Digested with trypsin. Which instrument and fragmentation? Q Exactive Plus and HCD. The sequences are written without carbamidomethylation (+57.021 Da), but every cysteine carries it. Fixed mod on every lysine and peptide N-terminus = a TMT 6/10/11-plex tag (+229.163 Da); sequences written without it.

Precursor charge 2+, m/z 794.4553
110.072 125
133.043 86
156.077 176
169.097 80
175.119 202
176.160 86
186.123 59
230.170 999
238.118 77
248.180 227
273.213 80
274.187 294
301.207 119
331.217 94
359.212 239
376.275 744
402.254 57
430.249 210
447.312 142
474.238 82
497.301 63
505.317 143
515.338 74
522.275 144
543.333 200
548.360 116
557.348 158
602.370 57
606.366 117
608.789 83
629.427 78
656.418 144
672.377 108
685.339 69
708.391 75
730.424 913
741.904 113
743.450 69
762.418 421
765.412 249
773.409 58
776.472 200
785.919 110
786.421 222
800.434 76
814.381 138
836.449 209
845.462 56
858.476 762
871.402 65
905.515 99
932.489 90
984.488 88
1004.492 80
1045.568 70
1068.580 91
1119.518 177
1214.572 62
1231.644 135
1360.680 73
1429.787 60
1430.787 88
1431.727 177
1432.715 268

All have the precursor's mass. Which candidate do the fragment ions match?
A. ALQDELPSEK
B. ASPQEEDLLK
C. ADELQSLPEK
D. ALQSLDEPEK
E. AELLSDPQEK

E, peptide AELLSDPQEK.

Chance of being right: 99%
Explained peaks: y1 376.275, y2 505.317, y4 730.424, y5 845.462, y6 932.489, y7 1045.568, b1 301.207, b2 430.249, b3 543.333, b4 656.418, b5 743.450, b6 858.476, a1 273.213, a2 402.254, a3 515.338, tag ion 230.170
Likely also present: EYYEGLTEK [z=2] - b2 522.275, y3 606.366, b3 685.339, y5 776.472, b4 814.381, b5 871.402, y6 905.515, b6 984.488, y7 1068.580, b8 1214.572, y8 1231.644